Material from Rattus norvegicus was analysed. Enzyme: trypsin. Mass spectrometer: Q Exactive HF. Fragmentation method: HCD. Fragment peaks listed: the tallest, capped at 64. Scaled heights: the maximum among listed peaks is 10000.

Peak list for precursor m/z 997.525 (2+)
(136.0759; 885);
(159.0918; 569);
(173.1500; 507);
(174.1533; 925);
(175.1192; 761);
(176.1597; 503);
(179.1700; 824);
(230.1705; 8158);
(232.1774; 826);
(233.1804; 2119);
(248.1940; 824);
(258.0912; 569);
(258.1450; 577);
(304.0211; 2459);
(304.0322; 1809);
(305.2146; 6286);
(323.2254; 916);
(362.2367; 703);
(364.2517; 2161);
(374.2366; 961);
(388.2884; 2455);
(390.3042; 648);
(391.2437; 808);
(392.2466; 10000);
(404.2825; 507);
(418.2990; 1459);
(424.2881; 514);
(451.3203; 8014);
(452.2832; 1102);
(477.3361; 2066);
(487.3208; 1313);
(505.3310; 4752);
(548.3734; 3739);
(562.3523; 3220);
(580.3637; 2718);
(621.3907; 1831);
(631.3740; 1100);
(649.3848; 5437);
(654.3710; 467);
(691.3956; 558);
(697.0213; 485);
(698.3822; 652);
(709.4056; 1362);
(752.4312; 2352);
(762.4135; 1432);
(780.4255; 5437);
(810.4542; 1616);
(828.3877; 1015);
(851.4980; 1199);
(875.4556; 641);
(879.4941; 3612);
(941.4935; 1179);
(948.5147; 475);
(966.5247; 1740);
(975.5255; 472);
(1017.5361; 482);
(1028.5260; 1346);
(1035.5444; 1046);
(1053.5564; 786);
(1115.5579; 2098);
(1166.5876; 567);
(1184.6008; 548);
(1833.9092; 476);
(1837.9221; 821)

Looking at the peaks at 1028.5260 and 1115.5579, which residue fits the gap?
A residue mass of 87.0320, that of serine (S), matches the observed gap of 87.0319.

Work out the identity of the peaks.
258.15 LGS internal, 305.21 tag ion, 364.25 a1, 392.25 b1, 451.32 y1, 477.34 a2, 487.32 b2-H2O, 505.33 b2, 562.35 b3, 580.36 y2, 621.39 a4, 631.37 b4-H2O, 649.38 b4, 691.40 y3-H2O, 709.41 y3, 752.43 a5, 762.41 b5-H2O, 780.43 b5, 810.45 y4, 851.50 a6, 879.49 b6, 941.49 y5, 948.51 b7-H2O, 966.52 b7, 1028.53 y6, 1035.54 b8-H2O, 1053.56 b8, 1115.56 y7, 1166.59 b9-H2O, 1184.60 b9

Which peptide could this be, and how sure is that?
(+304.21)-SLGSMVSSMTEEK(+304.21)
How sure: near certain
Could also be: none close

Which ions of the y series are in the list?
y1, y2, y3, y4, y5, y6 and y7.